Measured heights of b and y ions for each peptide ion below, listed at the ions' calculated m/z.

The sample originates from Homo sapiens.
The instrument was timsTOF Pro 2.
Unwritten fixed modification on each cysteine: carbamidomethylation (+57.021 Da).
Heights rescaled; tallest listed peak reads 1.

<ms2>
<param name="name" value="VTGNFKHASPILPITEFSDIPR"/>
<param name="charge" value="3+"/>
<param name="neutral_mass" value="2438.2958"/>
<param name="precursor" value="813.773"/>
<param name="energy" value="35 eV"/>
<x>1497.831 1475.837 1287.694 1265.700 1174.610 1152.616 1120.097 1091.586 1084.573 1077.557 1028.031 970.517 964.473 942.479 927.001 863.426 855.447 853.467 828.454 792.935 788.946 749.419 738.422 734.383 681.880 647.351 644.351 633.354 587.809 587.315 576.812 539.282 520.270 519.256 500.283 471.743 432.217 428.227 385.256 372.188 272.172</x>
<RelativeIntensity>0.10 0.10 0.14 0.23 0.46 0.05 0.04 0.10 0.10 0.20 0.09 0.11 0.27 0.18 0.05 0.10 0.16 0.11 0.10 0.18 0.04 0.18 0.21 0.30 0.22 0.05 0.33 0.39 0.36 0.04 1.00 0.28 0.58 0.18 0.08 0.36 0.30 0.20 0.11 0.32 0.31</RelativeIntensity>
<label>"y13" "b14" "y11" "b12" "y10" "b11" "y20++" "y19++" "b20++" "y9" "b19++" "b18++" "y8" "b9" "b17++" "y7" "b8" "b16++" "y15++" "y14++" "b15++" "y13++" "b14++" "y6" "b13++" "b6" "y11++" "b12++" "y10++" "y5" "b11++" "y9++" "b10++" "b5" "y4" "b9++" "y7++" "b8++" "y3" "b4" "y2"</label>
</ms2>

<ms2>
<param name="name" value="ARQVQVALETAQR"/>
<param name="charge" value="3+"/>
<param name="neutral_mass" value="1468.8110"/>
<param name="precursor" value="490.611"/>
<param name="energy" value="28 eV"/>
<x>1015.553 995.563 887.495 866.521 788.426 753.437 717.389 682.399 604.305 584.328 583.331 508.280 475.262 455.272 433.764 377.222 374.215 356.204 341.703 303.178 292.169</x>
<RelativeIntensity>0.06 0.21 0.21 0.05 0.38 0.26 0.70 0.46 0.53 0.22 0.89 0.04 1.00 0.35 0.26 0.18 0.38 0.47 0.34 0.28 0.32</RelativeIntensity>
<label>"y9" "b9" "y8" "b8" "y7" "b7" "y6" "b6" "y5" "b11++" "b5" "y9++" "y4" "b4" "b8++" "b7++" "y3" "b3" "b6++" "y2" "b5++"</label>
</ms2>

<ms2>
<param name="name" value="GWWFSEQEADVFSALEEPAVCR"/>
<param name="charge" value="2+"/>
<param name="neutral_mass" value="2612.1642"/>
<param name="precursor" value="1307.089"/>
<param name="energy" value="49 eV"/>
<x>1640.702 1482.632 1377.683 1278.615 1131.546 1050.432 1044.514 973.477 860.393 731.350 664.288 602.308 335.150</x>
<RelativeIntensity>0.22 0.90 0.51 0.53 0.61 0.92 0.22 1.00 0.55 0.75 0.69 0.96 0.80</RelativeIntensity>
<label>"b14" "b12" "y12" "y11" "y10" "b8" "y9" "y8" "y7" "y6" "b5" "y5" "y2"</label>
</ms2>

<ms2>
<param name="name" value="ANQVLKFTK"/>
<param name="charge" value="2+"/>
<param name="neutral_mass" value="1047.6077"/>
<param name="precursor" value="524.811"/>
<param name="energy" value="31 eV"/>
<x>977.578 735.476 636.408 526.298 523.324 395.229</x>
<RelativeIntensity>0.86 1.00 0.70 0.73 0.30 0.30</RelativeIntensity>
<label>"y8" "y6" "y5" "b5" "y4" "y3"</label>
</ms2>

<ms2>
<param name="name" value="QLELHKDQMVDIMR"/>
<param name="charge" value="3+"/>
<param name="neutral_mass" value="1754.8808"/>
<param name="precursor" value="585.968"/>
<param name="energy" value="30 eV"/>
<x>1007.465 892.438 764.379 636.813 633.339 534.270 432.732 419.243</x>
<RelativeIntensity>0.16 0.08 0.39 0.32 0.24 1.00 0.22 0.09</RelativeIntensity>
<label>"y8" "y7" "y6" "y10++" "y5" "y4" "b7++" "y3"</label>
</ms2>

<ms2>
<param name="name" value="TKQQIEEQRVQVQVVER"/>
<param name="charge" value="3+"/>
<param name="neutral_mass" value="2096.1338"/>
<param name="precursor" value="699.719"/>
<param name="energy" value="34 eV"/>
<x>1595.850 985.495 956.552 934.503 870.474 857.484 806.444 749.902 734.399 729.425 685.381 630.357 620.860 599.351 571.302 502.298 486.267 403.230 358.208 230.150</x>
<RelativeIntensity>0.28 0.07 0.07 1.00 0.15 0.37 0.41 0.35 0.18 0.08 0.20 0.18 0.41 0.25 0.28 0.17 0.15 0.15 1.00 0.53</RelativeIntensity>
<label>"b13" "b8" "y8" "y15++" "y14++" "y7" "y13++" "y12++" "b12++" "y6" "y11++" "y5" "y10++" "b5" "b9++" "y4" "b4" "y3" "b3" "b2"</label>
</ms2>

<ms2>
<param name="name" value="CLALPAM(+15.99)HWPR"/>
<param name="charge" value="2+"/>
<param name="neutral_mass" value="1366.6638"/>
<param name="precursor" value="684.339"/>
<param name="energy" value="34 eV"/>
<x>1096.507 1094.556 910.427 626.333 458.251 274.122</x>
<RelativeIntensity>0.20 0.49 0.45 0.53 0.96 1.00</RelativeIntensity>
<label>"b9" "y9" "b8" "b6" "y3" "b2"</label>
</ms2>

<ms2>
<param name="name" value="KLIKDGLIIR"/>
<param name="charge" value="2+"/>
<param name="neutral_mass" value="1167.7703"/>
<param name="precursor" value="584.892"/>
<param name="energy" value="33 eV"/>
<x>1040.683 994.666 927.599 881.582 814.515 768.498 686.420 598.392 571.393 514.371 483.365 401.287 355.270</x>
<RelativeIntensity>0.83 0.11 0.76 0.10 0.67 0.11 1.00 0.11 0.69 0.31 0.13 0.46 0.10</RelativeIntensity>
<label>"y9" "b9" "y8" "b8" "y7" "b7" "y6" "b5" "y5" "y4" "b4" "y3" "b3"</label>
</ms2>

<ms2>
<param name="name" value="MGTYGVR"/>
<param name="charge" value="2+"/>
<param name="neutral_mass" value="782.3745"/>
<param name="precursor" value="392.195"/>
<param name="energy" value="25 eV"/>
<x>652.341 595.320 494.272 331.209 290.117 274.187</x>
<RelativeIntensity>1.00 0.18 0.40 0.11 0.05 0.17</RelativeIntensity>
<label>"y6" "y5" "y4" "y3" "b3" "y2"</label>
</ms2>

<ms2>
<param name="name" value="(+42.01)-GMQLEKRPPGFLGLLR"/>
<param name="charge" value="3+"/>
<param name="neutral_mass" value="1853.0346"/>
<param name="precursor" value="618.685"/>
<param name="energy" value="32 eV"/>
<x>969.588 885.461 878.009 812.488 748.459 691.917 540.287 443.234 288.203</x>
<RelativeIntensity>0.26 0.10 0.31 0.63 1.00 0.50 0.47 0.45 0.80</RelativeIntensity>
<label>"y9" "b7" "y15++" "y14++" "y13++" "y12++" "b9++" "b7++" "y2"</label>
</ms2>

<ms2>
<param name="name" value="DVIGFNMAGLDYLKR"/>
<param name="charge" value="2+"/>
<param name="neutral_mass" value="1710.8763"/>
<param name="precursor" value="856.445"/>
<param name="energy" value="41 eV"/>
<x>1497.788 1384.704 1327.683 1296.593 1180.614 1066.571 935.531 864.494 807.472 777.360 694.388 646.320 579.361 532.277 416.298 385.208 328.187 303.214 215.103</x>
<RelativeIntensity>0.13 0.62 0.46 0.44 0.58 0.11 0.45 0.47 0.45 0.11 0.15 0.34 0.37 0.45 0.56 0.53 0.35 1.00 0.73</RelativeIntensity>
<label>"y13" "y12" "y11" "b12" "y10" "y9" "y8" "y7" "y6" "b7" "y5" "b6" "y4" "b5" "y3" "b4" "b3" "y2" "b2"</label>
</ms2>

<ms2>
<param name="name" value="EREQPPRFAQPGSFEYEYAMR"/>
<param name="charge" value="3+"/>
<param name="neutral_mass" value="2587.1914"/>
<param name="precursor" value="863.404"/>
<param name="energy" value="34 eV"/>
<x>1024.977 878.924 832.366 620.315 543.252 540.260</x>
<RelativeIntensity>0.17 0.56 0.17 0.81 0.36 1.00</RelativeIntensity>
<label>"b17++" "b15++" "y6" "b10++" "b4" "y4"</label>
</ms2>